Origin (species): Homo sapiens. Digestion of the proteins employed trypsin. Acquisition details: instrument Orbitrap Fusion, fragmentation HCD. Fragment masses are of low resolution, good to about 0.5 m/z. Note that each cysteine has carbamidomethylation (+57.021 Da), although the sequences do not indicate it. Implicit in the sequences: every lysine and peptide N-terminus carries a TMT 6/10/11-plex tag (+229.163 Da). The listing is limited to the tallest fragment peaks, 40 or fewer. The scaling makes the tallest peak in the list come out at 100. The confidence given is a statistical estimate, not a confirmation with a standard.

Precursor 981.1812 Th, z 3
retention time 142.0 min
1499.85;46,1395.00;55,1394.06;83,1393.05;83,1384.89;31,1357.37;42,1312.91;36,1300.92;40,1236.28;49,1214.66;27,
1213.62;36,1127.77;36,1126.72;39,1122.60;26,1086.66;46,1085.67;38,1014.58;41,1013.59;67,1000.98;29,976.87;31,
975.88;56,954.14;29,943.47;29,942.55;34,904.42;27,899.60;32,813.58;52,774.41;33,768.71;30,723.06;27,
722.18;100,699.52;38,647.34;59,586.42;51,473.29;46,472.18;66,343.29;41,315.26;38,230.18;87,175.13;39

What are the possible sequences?
  LENLNEAIEEDIVQSVLRPTNCR - firm, 99%

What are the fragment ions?
ion	m/z
y1	175.13
a1	315.26
b1	343.29
b3	586.42
y5	647.34
b4	699.52
y12(2+)	722.18
b5	813.58
b6	942.55
y17(2+)	1000.98
b7 or b16(2+)	1013.59
b8	1126.72
b11	1499.85

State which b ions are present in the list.
b1, b3, b4, b5, b6, b8 and b11.